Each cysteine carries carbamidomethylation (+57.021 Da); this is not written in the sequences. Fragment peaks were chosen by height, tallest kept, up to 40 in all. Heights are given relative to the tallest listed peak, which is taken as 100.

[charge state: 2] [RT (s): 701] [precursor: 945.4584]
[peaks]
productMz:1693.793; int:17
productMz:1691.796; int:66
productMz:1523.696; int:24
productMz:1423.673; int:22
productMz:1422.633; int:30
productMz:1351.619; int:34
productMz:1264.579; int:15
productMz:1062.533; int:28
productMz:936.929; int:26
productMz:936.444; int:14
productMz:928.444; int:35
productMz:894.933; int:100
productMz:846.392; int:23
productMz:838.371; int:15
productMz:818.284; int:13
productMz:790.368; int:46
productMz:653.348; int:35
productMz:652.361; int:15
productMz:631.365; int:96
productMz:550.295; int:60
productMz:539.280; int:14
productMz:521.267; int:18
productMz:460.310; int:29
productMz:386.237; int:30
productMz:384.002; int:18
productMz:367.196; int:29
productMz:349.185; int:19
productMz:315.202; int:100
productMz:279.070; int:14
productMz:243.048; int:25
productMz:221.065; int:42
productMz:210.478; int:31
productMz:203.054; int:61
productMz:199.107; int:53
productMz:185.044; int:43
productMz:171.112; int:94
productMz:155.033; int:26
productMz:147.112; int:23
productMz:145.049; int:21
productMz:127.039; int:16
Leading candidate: TPPATASSDSSSTTAAAAPAK (strong)
Modified residues: none; Chemical formula: C77H128N22O33; Precursor mass error: +0.4 ppm; Share of listed intensity explained: 50%; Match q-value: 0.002; Precursor neutral mass: 1888.902 Da
Fragment assignments:
y1 147.112
a2 171.112
b2 199.107
y3 315.202
b4-H2O 349.185
b4 367.196
y4 386.237
b6-H2O 521.267
b6 539.280
y19^2+ 846.392
y20^2+ 894.933
prec-H2O^2+ 936.444
prec-NH3^2+ 936.929
y12 1062.533
y14 1264.579
y15 1351.619
y17 1523.696
y19 1691.796

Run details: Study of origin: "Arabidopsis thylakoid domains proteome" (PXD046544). Sample source (organism): Arabidopsis thaliana. Conditions of this sample: strain: Col-0; genotype: wild type; material: thylakoid stroma lamellae fraction. For digestion, trypsin was used. The peptide ions were fragmented by HCD; the mass spectrometer was Q Exactive.